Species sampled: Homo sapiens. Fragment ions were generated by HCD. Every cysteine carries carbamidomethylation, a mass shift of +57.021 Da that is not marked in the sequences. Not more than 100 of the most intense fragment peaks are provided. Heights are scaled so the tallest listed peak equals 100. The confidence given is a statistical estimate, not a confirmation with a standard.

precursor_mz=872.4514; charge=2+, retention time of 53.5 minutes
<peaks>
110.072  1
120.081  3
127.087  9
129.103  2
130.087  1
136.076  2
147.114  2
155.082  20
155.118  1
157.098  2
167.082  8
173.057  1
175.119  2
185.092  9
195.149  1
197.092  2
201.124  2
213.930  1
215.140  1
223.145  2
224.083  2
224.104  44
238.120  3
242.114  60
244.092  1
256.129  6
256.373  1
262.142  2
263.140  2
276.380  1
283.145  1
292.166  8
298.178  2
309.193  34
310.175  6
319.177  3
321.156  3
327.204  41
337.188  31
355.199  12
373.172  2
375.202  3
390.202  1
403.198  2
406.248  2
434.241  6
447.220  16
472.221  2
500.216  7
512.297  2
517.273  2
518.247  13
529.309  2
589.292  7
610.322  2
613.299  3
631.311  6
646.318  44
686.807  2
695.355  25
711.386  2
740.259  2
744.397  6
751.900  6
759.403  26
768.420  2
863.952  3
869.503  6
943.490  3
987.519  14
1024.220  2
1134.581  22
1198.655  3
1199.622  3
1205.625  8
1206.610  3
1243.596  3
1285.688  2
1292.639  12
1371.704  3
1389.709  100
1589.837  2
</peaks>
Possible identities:
1. GPSLPSAFDILGAAGQDK - almost certain
PTMs: none; Chemical formula: C77H122N20O26; Mass error: +2.5 ppm; Explained intensity: 79%; Protein: TIR domain-containing adapter molecule 1 (TICAM1, Q8IUC6)
Peak assignments: 1389.709 (y14), 242.114 (b3), 646.318 (y7), 224.104 (b3-H2O), 327.204 (a4), 337.188 (b4-H2O), 759.403 (y8), 695.355 (y14 2+), 1134.581 (y11), 155.082 (b2), 447.220 (y4), 987.519 (y10), 355.199 (b4), 1292.639 (y13), 127.087 (a2), 185.092 (internal PS), 1205.625 (y12), 167.082 (internal PS-H2O), 589.292 (y6), 631.311 (internal PSAFDI), 256.129 (internal PSA), 751.900 (y15 2+), 434.241 (b5-H2O), 238.120 (internal PSA-H2O), 120.081 (imm. F), 1371.704 (y14-H2O), 863.952 (parent-NH3 2+), 1589.837 (y16), 262.142 (y2), 129.103 (y1-H2O), 403.198 (internal PSAF), 201.124 (internal SL), 610.322 (b7), 147.114 (y1), 298.178 (internal PSL), 157.098 (internal PS-CO), 373.172 (y3-NH3), 244.092 (internal QD), 390.202 (y3), 130.087 (y1-NH3)